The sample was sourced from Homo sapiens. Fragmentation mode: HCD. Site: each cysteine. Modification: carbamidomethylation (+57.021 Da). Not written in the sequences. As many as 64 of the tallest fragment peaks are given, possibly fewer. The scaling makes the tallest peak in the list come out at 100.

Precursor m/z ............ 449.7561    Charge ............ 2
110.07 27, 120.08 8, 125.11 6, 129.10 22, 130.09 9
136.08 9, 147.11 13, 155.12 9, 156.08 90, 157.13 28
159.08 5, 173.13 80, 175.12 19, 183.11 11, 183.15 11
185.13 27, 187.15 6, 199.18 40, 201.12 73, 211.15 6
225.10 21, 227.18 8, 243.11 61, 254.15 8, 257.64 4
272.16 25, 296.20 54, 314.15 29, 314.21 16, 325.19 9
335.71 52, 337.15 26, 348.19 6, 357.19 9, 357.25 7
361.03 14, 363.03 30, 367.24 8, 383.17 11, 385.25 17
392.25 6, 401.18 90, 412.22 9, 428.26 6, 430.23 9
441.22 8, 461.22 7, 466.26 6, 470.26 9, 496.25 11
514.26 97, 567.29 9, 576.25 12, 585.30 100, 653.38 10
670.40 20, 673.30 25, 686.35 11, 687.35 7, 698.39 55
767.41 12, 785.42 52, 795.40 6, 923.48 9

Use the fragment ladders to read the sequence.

The neutral mass of the precursor (m/z 449.7561, 2+) is 897.498 Da.

Start at 19.018 (water plus a proton) and follow the y series from the C-terminus:
y1 156.08: +137.06 = H
y2 243.11: +87.03 = S
y3 314.15: +71.04 = A
y4 401.18: +87.03 = S
y5 514.26: +113.08 = L/I
y6 585.30: +71.04 = A
y7 698.39: +113.09 = L/I
y8 785.42: +87.03 = S
Subtracting the last y ion from MH+: 113.08 = L/I

b fragments, read from the N-terminus, starting with one proton (1.007):
b2 201.12: +200.11 = possibly L/I + S, or T + V (order not shown)
b3 314.21: +113.09 = L/I
b4 385.25: +71.04 = A

The peptide matched here is LSLAISASH; its mass is calculated as 897.492 Da. The mass differences alone cannot distinguish L from I.

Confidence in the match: 0.99
Peak identities: 110.07 = immonium H, 156.08 = y1, 157.13 = internal LA-CO, 159.08 = internal SA, 173.13 = a2, 183.11 = b2-H2O, 185.13 = internal LA, 201.12 = b2, 225.10 = y2-H2O, 243.11 = y2, 254.15 = internal SLA-H2O, 257.64 = y5++, 272.16 = internal SLA, 296.20 = b3-H2O, 314.15 = y3, 314.21 = b3, 357.25 = a4, 367.24 = b4-H2O, 383.17 = y4-H2O, 385.25 = b4, 401.18 = y4, 514.26 = y5, 567.29 = y6-H2O, 585.30 = y6, 698.39 = y7, 767.41 = y8-H2O, 785.42 = y8